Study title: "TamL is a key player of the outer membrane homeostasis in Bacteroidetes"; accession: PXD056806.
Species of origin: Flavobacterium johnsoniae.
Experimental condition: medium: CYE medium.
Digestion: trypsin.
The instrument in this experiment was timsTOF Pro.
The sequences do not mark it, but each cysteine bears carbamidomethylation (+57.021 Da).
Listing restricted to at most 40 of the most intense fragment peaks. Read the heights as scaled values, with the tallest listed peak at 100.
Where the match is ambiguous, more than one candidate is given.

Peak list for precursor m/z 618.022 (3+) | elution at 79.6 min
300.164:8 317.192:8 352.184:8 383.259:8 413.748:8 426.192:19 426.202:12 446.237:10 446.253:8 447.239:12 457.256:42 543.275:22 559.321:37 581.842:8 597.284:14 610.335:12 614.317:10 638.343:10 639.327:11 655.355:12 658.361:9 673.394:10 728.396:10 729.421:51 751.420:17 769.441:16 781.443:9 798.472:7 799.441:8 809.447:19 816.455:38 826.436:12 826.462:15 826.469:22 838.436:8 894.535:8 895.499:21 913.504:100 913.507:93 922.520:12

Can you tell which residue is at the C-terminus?
Arginine, R.

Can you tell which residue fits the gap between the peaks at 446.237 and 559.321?
Spacing 113.084 -> leucine or isoleucine (L/I), residue mass 113.084.

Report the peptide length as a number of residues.
Length: 18 residues.

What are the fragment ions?
y3 +AAR 317.192
y4 +E 446.237
y5 +I 559.321
y7 +GL 729.421
y8 +S 816.455
y9 +P 913.507
y9 2+ 457.256
b5 543.275
b7 +LL 769.441
b8 +G 826.469
y3-NH3 300.164
y8-NH3 799.441
y9-H2O 895.499
b6-H2O 638.343
b6-NH3 639.327
b7-H2O 751.420
b8-NH3 809.447
b9-NH3 922.520
a8 798.472

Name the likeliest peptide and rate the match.
1. LVENSLLGLPSGLIEAAR, 99%

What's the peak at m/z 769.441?
The peak at m/z 769.441 belongs to b7, i.e. the first 7 residues (LVENSLL), charge 1+.

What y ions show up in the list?
y3, y4, y5, y7, y8 and y9.